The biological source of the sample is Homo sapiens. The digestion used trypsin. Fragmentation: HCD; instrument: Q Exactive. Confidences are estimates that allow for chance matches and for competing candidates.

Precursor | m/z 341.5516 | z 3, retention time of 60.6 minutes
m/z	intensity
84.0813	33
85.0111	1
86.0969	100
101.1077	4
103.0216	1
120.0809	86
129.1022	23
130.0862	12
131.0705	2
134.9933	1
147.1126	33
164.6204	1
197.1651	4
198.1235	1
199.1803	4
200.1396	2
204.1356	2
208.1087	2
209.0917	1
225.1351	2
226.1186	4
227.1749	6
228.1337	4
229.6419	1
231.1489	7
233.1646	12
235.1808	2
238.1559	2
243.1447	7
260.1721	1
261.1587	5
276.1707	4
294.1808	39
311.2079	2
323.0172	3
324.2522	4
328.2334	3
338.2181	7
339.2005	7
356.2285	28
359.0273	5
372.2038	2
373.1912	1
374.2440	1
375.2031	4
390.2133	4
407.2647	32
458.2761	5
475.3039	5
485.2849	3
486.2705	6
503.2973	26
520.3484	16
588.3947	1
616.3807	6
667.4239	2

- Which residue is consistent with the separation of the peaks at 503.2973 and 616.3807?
  gap=113.0834; residue=leucine or isoleucine (L/I); residue mass=113.0841

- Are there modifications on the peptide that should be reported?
  Modifications to report: none.

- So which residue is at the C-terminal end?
  Lysine, symbol K.

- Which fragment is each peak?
  immonium K-NH3: 84.08
immonium L/I: 86.10
a(1): 101.11
immonium F: 120.08
y(1)-H2O: 129.10
y(1)-NH3: 130.09
y(1): 147.11
internal-LL-CO: 199.18
internal-NI-CO: 200.14
y(3) 2+: 204.14
b(2)-H2O: 225.14
b(2)-NH3: 226.12
internal-LL: 227.17
internal-NI: 228.13
internal-IF-CO: 233.16
b(2): 243.14
internal-IF: 261.16
y(2)-H2O: 276.17
y(2): 294.18
a(3): 328.23
b(3)-H2O: 338.22
b(3)-NH3: 339.20
b(3): 356.23
internal-IFL: 374.24
internal-NIF: 375.20
y(3): 407.26
a(4): 475.30
b(4)-H2O: 485.28
b(4)-NH3: 486.27
b(4): 503.30
y(4): 520.35
b(5): 616.38

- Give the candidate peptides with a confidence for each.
  KNIFLLFK
Confidence in the match: 0.99

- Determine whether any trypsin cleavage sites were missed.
  1, on the C-terminal side of K1.

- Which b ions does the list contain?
  b2, b3, b4 and b5.